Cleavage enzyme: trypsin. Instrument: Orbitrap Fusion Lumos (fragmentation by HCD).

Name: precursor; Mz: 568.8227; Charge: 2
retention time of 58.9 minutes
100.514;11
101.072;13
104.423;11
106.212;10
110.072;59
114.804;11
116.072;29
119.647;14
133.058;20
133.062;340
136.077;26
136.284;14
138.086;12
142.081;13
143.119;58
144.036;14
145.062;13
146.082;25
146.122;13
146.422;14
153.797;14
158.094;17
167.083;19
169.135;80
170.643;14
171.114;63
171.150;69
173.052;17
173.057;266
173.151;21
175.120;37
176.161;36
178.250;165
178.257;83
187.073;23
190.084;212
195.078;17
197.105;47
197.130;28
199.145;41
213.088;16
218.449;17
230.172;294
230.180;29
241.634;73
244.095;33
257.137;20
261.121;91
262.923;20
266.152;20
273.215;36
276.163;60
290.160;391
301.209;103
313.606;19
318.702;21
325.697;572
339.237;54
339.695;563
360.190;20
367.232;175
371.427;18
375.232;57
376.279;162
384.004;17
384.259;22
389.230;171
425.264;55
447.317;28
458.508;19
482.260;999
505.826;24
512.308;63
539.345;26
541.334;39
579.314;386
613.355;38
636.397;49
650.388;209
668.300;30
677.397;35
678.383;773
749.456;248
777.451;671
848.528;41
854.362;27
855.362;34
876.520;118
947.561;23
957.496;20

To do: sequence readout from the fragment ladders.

The uncharged mass of the precursor at m/z 568.8227 (2+) is 1135.631 Da.

Start at 19.018 (water plus a proton) and follow the y series from the C-terminus:
y1 133.062: +114.044 = N
y2 190.084: +57.022 = G
y3 261.121: +71.037 = A
y4 360.190: +99.069 = V
End of the y ladder to MH+: 776.45 = a gap of unknown composition

b-ion series, N-terminus onward, starting at 1.007 (a proton):
b1 367.232: +366.225 = H with the terminal +229.16
b2 482.260: +115.028 = D
b3 579.314: +97.054 = P
b4 678.383: +99.069 = V
b5 777.451: +99.068 = V
b6 876.520: +99.069 = V
b7 947.561: +71.041 = A
MH+ minus water minus the last b ion: 171.07 = possibly G + N

Peptide: [TMT6plex]-HDPVVVAGN | calculated mass: 1135.619 Da.

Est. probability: 0.99
Explained peaks:
482.26 b_2
678.38 b_4
777.45 b_5
339.70 b_4++
579.31 b_3
133.06 y_1
230.17 whole tag
173.06 y_2-NH3
749.46 a_5
190.08 y_2
650.39 a_4
367.23 b_1
389.23 b_5++
876.52 b_6
261.12 y_3
169.14 internal PV-CO
171.15 internal VV-CO
171.11 internal VA
110.07 immonium H
143.12 internal VA-CO
339.24 a_1
848.53 a_6
199.15 internal VV
244.10 y_3-NH3
197.13 internal PV
947.56 b_7
360.19 y_4
213.09 internal DP